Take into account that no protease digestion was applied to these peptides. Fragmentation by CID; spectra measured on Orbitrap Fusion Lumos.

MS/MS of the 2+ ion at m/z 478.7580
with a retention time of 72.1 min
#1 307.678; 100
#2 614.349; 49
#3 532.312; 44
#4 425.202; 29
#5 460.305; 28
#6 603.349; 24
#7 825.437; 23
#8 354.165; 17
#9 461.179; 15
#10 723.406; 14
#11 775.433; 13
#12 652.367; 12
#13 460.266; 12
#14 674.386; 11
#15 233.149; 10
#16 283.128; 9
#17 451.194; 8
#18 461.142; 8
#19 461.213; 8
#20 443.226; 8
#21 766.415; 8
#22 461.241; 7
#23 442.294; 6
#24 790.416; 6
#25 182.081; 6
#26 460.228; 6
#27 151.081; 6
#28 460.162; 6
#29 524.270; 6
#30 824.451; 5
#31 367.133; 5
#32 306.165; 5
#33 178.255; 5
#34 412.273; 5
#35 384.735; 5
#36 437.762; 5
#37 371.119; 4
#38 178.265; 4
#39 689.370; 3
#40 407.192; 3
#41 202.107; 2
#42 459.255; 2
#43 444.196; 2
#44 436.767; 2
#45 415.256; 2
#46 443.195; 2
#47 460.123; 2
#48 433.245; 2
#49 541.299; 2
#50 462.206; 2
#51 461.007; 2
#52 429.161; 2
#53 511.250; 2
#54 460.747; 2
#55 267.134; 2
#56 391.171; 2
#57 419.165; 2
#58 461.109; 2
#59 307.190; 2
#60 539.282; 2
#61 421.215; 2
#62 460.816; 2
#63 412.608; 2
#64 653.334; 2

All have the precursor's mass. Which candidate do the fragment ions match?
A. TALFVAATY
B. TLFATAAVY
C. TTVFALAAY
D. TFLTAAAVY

TALFVAATY, candidate A. A count of matched b and y ions gives 10 for A, 4 for B, 2 for C and 2 for D.

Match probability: 99%
Annotated peaks: 182.081 [y1+] | 283.128 [y2+] | 354.165 [y3+] | 425.202 [y4+] | 524.270 [y5+] | 433.245 [b4+] | 532.312 [b5+] | 603.349 [b6+] | 674.386 [b7+] | 775.433 [b8+] | 407.192 [y4-H2O+] | 653.334 [y6-H2O+] | 766.415 [y7-H2O+]